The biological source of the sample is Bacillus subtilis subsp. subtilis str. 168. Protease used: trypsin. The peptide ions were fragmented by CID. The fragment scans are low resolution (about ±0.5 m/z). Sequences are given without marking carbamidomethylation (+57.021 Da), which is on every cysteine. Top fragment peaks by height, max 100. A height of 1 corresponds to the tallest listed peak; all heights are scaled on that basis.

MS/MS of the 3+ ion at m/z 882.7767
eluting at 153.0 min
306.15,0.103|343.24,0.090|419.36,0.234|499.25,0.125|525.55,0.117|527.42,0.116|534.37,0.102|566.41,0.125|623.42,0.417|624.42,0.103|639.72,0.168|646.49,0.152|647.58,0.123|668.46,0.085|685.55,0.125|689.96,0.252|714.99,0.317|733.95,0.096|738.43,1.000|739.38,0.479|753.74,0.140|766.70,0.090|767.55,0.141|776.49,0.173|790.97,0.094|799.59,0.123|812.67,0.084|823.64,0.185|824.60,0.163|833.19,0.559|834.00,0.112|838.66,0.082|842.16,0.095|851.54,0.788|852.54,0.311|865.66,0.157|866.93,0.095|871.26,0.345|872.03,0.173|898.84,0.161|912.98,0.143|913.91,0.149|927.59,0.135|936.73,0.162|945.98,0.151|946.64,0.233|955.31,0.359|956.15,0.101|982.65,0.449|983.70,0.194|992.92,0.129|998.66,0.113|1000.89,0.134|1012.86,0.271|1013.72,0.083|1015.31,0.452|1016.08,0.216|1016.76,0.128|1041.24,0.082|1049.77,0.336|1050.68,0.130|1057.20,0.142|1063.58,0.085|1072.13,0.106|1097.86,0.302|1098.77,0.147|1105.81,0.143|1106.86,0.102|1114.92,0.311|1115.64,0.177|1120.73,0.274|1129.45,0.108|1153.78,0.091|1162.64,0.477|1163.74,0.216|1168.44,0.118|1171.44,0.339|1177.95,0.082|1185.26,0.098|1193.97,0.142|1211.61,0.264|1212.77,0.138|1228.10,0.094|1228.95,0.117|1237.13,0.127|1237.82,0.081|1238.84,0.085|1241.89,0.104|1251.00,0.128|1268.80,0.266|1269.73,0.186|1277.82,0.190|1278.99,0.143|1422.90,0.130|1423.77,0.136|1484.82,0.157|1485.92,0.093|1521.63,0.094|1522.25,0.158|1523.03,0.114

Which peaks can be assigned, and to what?
| m/z | ion |
|---|---|
| 306.15 | y2 |
| 419.36 | y3 |
| 525.55 | b9^2 |
| 534.37 | b5 |
| 566.41 | y4 |
| 623.42 | y5 |
| 624.42 | y5+i |
| 639.72 | b11^2 |
| 685.55 | y12^2 |
| 689.96 | b12^2 |
| 738.43 | y6 |
| 739.38 | y6+i |
| 776.49 | b7 |
| 799.59 | y14^2 |
| 833.19 | b15^2 |
| 851.54 | y7 |
| 852.54 | y7+i |
| 898.84 | b16^2 |
| 955.31 | b17^2 |
| 982.65 | y8 |
| 983.70 | y8+i |
| 1000.89 | y17^2 |
| 1012.86 | b18^2 |
| 1041.24 | b19^2 |
| 1049.77 | b9 |
| 1050.68 | b9+i |
| 1057.20 | y18^2 |
| 1097.86 | y9 |
| 1098.77 | y9+i |
| 1114.92 | b20^2 |
| 1162.64 | b10 |
| 1163.74 | b10+i |
| 1171.44 | b21^2 |
| 1211.61 | y10 |
| 1212.77 | y10+i |
| 1238.84 | y21^2 |
| 1268.80 | y11 |
| 1269.73 | y11+i |
| 1277.82 | b11 |
| 1278.99 | b11+i |
| 1484.82 | y13 |
| 1485.92 | y13+i |

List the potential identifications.
IGHLLIECILDTGNDMIDGFIMR [confident]

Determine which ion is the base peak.
m/z 738.43 is labelled y6, which refers to the last 6 residues (DGFIMR), charge 1+.

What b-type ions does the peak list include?
b5, b7, b9, b10, b11, b12, b15, b16, b17, b18, b19, b20 and b21.

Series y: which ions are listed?
y2, y3, y4, y5, y6, y7, y8, y9, y10, y11, y12, y13, y14, y17, y18 and y21.